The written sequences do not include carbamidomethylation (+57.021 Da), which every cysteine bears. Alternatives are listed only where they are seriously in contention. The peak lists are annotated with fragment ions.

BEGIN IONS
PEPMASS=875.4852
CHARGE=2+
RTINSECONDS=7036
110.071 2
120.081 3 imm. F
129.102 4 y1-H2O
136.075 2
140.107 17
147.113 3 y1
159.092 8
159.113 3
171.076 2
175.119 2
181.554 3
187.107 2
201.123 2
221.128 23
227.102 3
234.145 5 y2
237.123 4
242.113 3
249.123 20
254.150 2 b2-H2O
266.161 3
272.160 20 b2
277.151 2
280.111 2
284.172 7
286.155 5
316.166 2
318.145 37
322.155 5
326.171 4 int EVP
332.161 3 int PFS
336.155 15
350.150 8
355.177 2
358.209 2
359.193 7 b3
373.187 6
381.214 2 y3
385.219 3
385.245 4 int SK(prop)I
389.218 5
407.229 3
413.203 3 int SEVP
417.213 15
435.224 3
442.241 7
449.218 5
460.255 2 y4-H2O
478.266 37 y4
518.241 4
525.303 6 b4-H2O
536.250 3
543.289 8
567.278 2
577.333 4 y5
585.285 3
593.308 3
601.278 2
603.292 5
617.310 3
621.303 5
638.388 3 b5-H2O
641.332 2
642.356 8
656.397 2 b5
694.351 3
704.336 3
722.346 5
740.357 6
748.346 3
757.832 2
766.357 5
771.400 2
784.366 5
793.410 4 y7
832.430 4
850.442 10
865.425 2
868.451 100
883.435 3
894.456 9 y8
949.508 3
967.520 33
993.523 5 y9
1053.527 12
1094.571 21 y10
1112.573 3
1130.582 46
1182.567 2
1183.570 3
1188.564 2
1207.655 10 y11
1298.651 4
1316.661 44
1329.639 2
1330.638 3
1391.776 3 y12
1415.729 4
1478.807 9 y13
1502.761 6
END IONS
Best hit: SK(prop)SK(prop)ITVTSEVPFSK
Confidence: 90%
Other contenders: none close
Modifications: propionylation on K2 and propionylation on K4 | Calculated mass: 1748.9560 Da | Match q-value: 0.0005 | Source protein: Large ribosomal subunit protein eL22 (RPL22, P35268) | Protein positions: 66-80 | Taxon: Homo sapiens | Stretches of unproven order: S1-K2, S9-E10

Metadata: Species in the dataset: Escherichia coli and Homo sapiens. Sample details: strain: A549; material: cells; treatment: 4% formaldehyde fixation; dose: 1 mM labeling reagent; time: 30 min labeling; medium: Ham's F-12K with 10% FBS. For digestion, trypsin was used. The fragmentation method was HCD, and the measurements were made on Orbitrap Eclipse.